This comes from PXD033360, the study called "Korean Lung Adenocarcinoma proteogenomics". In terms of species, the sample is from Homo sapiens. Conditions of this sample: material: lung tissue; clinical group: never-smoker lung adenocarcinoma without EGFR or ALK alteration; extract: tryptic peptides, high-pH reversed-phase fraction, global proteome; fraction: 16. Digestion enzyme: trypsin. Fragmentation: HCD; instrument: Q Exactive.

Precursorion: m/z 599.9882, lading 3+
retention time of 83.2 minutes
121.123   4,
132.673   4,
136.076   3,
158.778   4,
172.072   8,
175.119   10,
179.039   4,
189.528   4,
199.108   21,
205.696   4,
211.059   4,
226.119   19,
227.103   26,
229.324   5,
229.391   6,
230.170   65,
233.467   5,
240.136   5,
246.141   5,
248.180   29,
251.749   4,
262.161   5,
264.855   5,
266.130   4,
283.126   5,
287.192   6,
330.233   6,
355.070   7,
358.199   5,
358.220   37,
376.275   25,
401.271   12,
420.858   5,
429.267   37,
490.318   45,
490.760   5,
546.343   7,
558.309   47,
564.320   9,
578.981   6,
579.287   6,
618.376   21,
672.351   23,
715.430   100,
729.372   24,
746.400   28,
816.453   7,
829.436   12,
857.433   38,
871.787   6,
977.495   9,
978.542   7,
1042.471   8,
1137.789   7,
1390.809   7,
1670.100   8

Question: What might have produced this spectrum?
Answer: [TMT6plex]-QAENGQPEPQNK[TMT6plex]
Confidence: 0.99

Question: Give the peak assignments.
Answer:
m/z 376.275: y1
m/z 490.318: y2
m/z 618.376: y3
m/z 715.430: y4
m/z 358.220: y4²⁺
m/z 429.267: b2
m/z 558.309: b3
m/z 672.351: b4
m/z 729.372: b5
m/z 857.433: b6
m/z 330.233: a1
m/z 401.271: a2
m/z 829.436: a6
m/z 172.072: internal NG
m/z 199.108: internal PE-CO
m/z 226.119: internal QP
m/z 227.103: internal PE
m/z 230.170: tag ion

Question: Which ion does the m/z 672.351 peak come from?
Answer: The peak at m/z 672.351 comes from b4, that is, the first 4 residues (QAEN), charge 1+.

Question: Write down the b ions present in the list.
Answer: b2, b3, b4, b5 and b6.